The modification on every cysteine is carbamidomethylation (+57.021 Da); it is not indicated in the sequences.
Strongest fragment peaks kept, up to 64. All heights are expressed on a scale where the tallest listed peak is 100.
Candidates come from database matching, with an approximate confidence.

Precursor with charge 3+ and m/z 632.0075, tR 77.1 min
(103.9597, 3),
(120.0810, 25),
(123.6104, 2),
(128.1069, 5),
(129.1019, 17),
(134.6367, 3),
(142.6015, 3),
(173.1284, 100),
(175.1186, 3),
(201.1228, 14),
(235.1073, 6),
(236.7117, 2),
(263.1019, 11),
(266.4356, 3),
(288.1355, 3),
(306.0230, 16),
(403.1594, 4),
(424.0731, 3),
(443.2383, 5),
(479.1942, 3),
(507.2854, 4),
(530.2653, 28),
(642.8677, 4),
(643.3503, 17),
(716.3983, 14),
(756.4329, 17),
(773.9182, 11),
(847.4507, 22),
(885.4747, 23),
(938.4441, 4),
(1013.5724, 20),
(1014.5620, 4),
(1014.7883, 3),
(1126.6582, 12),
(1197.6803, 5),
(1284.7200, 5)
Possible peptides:
* SIFDFSALKELLSGPNR - secure
Modifications: none
Explained intensity: 82%
Bonds covered: 13 of 16
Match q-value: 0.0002
Taxon: Homo sapiens
Measured neutral mass: 1893.001 Da
Stretches of unproven order: S1-I2, G14-N16
Ions assigned:
| m/z | ion |
|---|---|
| 120.0810 | F immonium |
| 173.1284 | a2+ |
| 175.1186 | y1+ |
| 201.1228 | b2+ |
| 235.1073 | int FS |
| 263.1019 | int FD |
| 443.2383 | y4+ |
| 507.2854 | y9++ |
| 530.2653 | y5+ |
| 642.8677 | y12++ |
| 643.3503 | y6+ |
| 716.3983 | y13++ |
| 756.4329 | y7+ |
| 773.9182 | y14++ |
| 847.4507 | y15++ |
| 885.4747 | y8+ |
| 1013.5724 | y9+ |
| 1126.6582 | y10+ |
| 1197.6803 | y11+ |
| 1284.7200 | y12+ |

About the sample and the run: Sample from Homo sapiens. Recorded for this sample: run type: fraction series; material: kidney cortex biopsy, pooled; fraction: gel slice 12. Digestion of the proteins employed trypsin. Mass spectrometer: Q Exactive HF.